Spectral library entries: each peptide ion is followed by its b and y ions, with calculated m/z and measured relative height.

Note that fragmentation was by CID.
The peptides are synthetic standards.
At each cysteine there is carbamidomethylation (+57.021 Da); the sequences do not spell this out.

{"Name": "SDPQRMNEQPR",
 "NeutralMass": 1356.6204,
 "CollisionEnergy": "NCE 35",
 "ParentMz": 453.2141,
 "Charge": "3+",
 "mz_values": [578.288, 203.066, 175.119, 529.273, 415.185, 479.706, 465.732, 400.230, 272.172, 387.682, 643.316, 543.735, 635.802, 358.163, 428.178, 584.279, 592.262, 292.643, 322.162, 774.356, 265.140, 300.119, 715.319, 200.619, 829.362, 958.405],
 "intensity_values": [100, 10, 3, 2, 2, 2, 2, 2, 2, 1, 1, 1, 1, 1, 1, 1, 1, 1, 1, 1, 1, 1, 1, 1, 1, 1],
 "label": ["y9 2+", "b2", "y1", "y4", "b7 2+", "b8 2+", "y7 2+", "y3", "y2", "y6 2+", "y5", "b9 2+", "y10 2+", "b6 2+", "b4", "b5", "b10 2+", "b5 2+", "y5 2+", "y6", "y4 2+", "b3", "b6", "y3 2+", "b7", "b8"]}

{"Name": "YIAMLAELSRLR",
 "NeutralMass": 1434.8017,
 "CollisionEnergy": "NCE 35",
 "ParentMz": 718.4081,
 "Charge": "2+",
 "mz_values": [277.155, 580.334, 644.420, 348.192, 1261.697, 1148.613, 844.500, 479.232, 479.296, 957.584, 544.816, 636.876, 773.463, 1159.662, 531.336, 288.203, 792.396, 1088.625, 663.353, 422.754, 592.316, 444.304, 387.235, 905.480, 631.352, 992.512, 1272.746],
 "intensity_values": [100, 81, 67, 62, 56, 52, 51, 34, 34, 33, 26, 24, 23, 23, 19, 17, 15, 13, 10, 9, 8, 7, 7, 6, 3, 2, 1],
 "label": ["b2", "y10 2+", "y5", "b3", "b11", "b10", "y7", "b4", "y8 2+", "y8", "y9 2+", "y11 2+", "y6", "y10", "y4", "y2", "b7", "y9", "b6", "y7 2+", "b5", "y3", "y6 2+", "b8", "b11 2+", "b9", "y11"]}

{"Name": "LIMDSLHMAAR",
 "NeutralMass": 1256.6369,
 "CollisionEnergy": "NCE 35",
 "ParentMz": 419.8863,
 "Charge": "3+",
 "mz_values": [516.242, 227.175, 572.784, 450.721, 393.208, 448.234, 585.293, 293.150, 358.216, 317.193, 175.119, 246.156, 473.243, 542.270, 349.692, 471.233, 560.275, 673.359, 785.409, 900.436, 159.100, 698.377, 810.418, 941.458],
 "intensity_values": [100, 9, 7, 4, 2, 1, 1, 1, 1, 1, 1, 1, 1, 1, 1, 1, 1, 1, 1, 1, 1, 1, 1, 1],
 "label": ["y9 2+", "b2", "y10 2+", "y8 2+", "y7 2+", "y4", "y5", "y5 2+", "b3", "y3", "y1", "y2", "b4", "b10 2+", "y6 2+", "b8 2+", "b5", "b6", "y7", "y8", "y3 2+", "y6", "b7", "b8"]}

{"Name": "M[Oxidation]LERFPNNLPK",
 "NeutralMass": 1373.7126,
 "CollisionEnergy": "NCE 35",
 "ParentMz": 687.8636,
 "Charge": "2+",
 "mz_values": [1131.562, 244.166, 509.742, 566.284, 1018.477, 829.457, 546.270, 985.558, 557.804, 693.339, 357.250, 493.283, 904.435, 682.388, 471.293, 1114.600, 614.346, 614.811, 390.169, 1228.614, 415.232, 585.336, 790.392, 261.127, 347.173, 1227.684, 293.171],
 "intensity_values": [100, 30, 24, 16, 15, 9, 9, 8, 8, 7, 7, 6, 6, 6, 6, 6, 5, 5, 4, 3, 3, 3, 3, 3, 2, 1, 1],
 "label": ["b9", "y2", "b8 2+", "b9 2+", "b8", "y7", "b4", "y8", "y9 2+", "b5", "y3", "y8 2+", "b7", "y6", "y4", "y9", "y10 2+", "b10 2+", "b3", "b10", "y7 2+", "y5", "b6", "b2", "b5 2+", "y10", "y5 2+"]}

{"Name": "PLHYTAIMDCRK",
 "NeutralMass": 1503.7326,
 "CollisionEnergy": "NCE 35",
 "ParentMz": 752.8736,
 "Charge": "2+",
 "mz_values": [647.805, 709.312, 463.245, 994.481, 1157.544, 1042.503, 893.433, 822.396, 679.821, 796.435, 683.351, 704.347, 511.266, 348.203, 578.271, 464.241, 927.476, 612.314, 579.276, 1294.603, 1358.634, 1202.533, 447.220, 303.214, 342.179, 1407.687, 398.721],
 "intensity_values": [100, 82, 59, 57, 45, 41, 27, 26, 20, 19, 18, 16, 13, 13, 12, 12, 10, 9, 8, 6, 2, 1, 1, 1, 1, 1, 1],
 "label": ["y10 2+", "y5", "y3", "y8", "y9", "b9", "y7", "y6", "b11 2+", "b7", "b6", "y11 2+", "b4", "b3", "y4", "b8 2+", "b8", "b5", "y9 2+", "y10", "b11", "b10", "y7 2+", "y2", "b6 2+", "y11", "b7 2+"]}

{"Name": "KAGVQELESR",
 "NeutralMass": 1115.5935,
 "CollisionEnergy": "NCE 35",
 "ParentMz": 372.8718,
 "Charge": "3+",
 "mz_values": [391.194, 363.711, 242.648, 613.330, 504.278, 307.169, 262.151, 356.229, 633.320, 252.642, 484.288, 428.232, 129.084, 459.238, 317.164, 200.139, 196.100, 175.119, 726.414, 381.193, 471.748, 494.757, 257.161, 430.727, 178.618, 131.579, 855.457, 761.379],
 "intensity_values": [100, 67, 35, 32, 29, 25, 24, 23, 23, 21, 12, 12, 9, 8, 5, 2, 2, 2, 2, 2, 2, 1, 1, 1, 1, 1, 1, 1],
 "label": ["y3", "b7 2+", "b5 2+", "b6", "y4", "b6 2+", "y2", "b4", "y5", "y4 2+", "b5", "b8 2+", "b3 2+", "y8 2+", "y5 2+", "b2", "y3 2+", "y1", "b7", "y6 2+", "b9 2+", "y9 2+", "b3", "y7 2+", "b4 2+", "y2 2+", "b8", "y6"]}

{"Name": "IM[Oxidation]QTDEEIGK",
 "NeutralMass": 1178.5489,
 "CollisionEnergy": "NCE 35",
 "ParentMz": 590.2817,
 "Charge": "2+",
 "mz_values": [919.437, 533.740, 791.378, 261.127, 976.429, 690.330, 575.304, 204.134, 317.218, 863.345, 389.185, 446.261, 1066.472, 605.260, 490.233, 1033.451, 734.303, 460.222, 288.155, 396.193],
 "intensity_values": [100, 46, 29, 19, 13, 12, 12, 9, 9, 8, 7, 5, 5, 5, 4, 2, 2, 2, 1, 1],
 "label": ["y8", "y9 2+", "y7", "b2", "b8", "y6", "y5", "y2", "y3", "b7", "b3", "y4", "y9", "b5", "b4", "b9", "b6", "y8 2+", "y5 2+", "y7 2+"]}

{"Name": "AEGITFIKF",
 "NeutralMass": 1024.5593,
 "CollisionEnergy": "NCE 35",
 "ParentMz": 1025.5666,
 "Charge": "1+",
 "mz_values": [732.393, 619.309, 825.487, 655.381, 860.488, 407.265, 554.334, 371.193, 294.181, 768.465, 472.240],
 "intensity_values": [100, 87, 75, 50, 39, 16, 14, 12, 11, 7, 6],
 "label": ["b7", "b6", "y7", "y5", "b8", "y3", "y4", "b4", "y2", "y6", "b5"]}

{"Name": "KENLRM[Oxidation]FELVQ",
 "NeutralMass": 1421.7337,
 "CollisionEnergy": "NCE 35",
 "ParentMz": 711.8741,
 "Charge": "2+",
 "mz_values": [638.840, 589.305, 1276.672, 1177.603, 1064.519, 532.763, 485.272, 583.305, 641.373, 1294.646, 246.145, 258.145, 935.477, 1165.603, 647.827, 468.242, 938.476, 788.408, 359.229, 1051.560, 635.340, 372.188, 488.271, 782.375, 526.284, 321.190],
 "intensity_values": [100, 19, 10, 8, 6, 5, 4, 3, 3, 3, 3, 3, 3, 3, 2, 2, 2, 1, 1, 1, 1, 1, 1, 1, 1, 1],
 "label": ["b10 2+", "b9 2+", "b10", "b9", "b8", "b8 2+", "b4", "y9 2+", "b5", "y10", "y2", "b2", "b7", "y9", "y10 2+", "b7 2+", "y7", "b6", "y3", "y8", "y5", "b3", "y4", "y6", "y8 2+", "b5 2+"]}

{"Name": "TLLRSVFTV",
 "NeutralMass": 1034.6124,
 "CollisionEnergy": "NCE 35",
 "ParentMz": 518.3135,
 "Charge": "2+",
 "mz_values": [817.493, 459.774, 670.425, 821.488, 219.134, 366.202, 918.541, 708.404, 215.139, 484.324, 328.223, 552.303, 467.790, 409.250, 465.271, 571.356, 411.248, 335.716, 934.572, 286.182],
 "intensity_values": [100, 99, 74, 69, 47, 46, 32, 25, 24, 21, 18, 10, 8, 6, 4, 4, 4, 1, 1, 1],
 "label": ["b7", "b8 2+", "b6", "y7", "y2", "y3", "b8", "y6", "b2", "b4", "b3", "y5", "y8 2+", "b7 2+", "y4", "b5", "y7 2+", "b6 2+", "y8", "b5 2+"]}